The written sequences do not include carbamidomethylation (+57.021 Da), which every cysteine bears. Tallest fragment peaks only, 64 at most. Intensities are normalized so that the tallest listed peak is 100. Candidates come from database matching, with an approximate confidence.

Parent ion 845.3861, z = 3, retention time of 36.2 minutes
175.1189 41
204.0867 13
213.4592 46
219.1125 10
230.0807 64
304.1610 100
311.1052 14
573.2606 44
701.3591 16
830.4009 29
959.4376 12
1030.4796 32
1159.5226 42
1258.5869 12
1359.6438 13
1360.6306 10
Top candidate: YM(ox)TSDKYGNVTVEAEEKGPDER [99%]
Formula: C106H164N28O42S | Share of listed intensity explained: 71% | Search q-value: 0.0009 | Protein's organism: Dreissena polymorpha | Precursor neutral mass: 2533.136 Da
Annotated peaks:
175.1189 41 y1+
204.0867 13 n/a
213.4592 46 n/a
219.1125 10 n/a
230.0807 64 n/a
304.1610 100 y2+
311.1052 14 b2+
573.2606 44 y5+
701.3591 16 y6+
830.4009 29 y7+
959.4376 12 y8+
1030.4796 32 y9+
1159.5226 42 y10+
1258.5869 12 y11+
1359.6438 13 y12+
1360.6306 10 n/a

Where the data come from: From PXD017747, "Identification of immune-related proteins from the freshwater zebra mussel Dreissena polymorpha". organism=Dreissena polymorpha. Digested with trypsin. Spectra from Q Exactive HF.